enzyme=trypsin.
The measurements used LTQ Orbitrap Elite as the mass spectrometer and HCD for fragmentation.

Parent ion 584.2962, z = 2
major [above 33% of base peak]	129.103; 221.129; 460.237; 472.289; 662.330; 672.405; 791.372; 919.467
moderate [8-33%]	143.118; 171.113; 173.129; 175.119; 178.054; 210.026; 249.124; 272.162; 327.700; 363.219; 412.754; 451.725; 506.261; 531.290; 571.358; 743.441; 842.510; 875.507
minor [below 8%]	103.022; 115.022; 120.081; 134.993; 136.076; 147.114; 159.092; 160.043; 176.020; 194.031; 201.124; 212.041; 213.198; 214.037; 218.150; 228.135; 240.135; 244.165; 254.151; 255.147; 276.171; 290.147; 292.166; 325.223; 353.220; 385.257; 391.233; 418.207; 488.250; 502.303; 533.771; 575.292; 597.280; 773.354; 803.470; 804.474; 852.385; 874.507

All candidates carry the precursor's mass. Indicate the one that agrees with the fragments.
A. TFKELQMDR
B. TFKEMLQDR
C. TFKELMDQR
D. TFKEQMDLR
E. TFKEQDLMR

The answer is B, TFKEMLQDR. The matched b and y ions number 9 for A, 11 for B, 9 for C, 8 for D and 8 for E.

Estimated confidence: firm, 99%
Fragment assignments: 120.081 immonium F; 175.119 y1; 221.129 a2; 249.124 b2; 290.147 y2; 418.207 y3; 451.725 y7-NH3++; 460.237 y7++; 488.250 b4-H2O; 506.261 b4; 531.290 y4; 533.771 y8++; 575.292 precursor-H2O++; 662.330 y5; 773.354 y6-H2O; 791.372 y6; 919.467 y7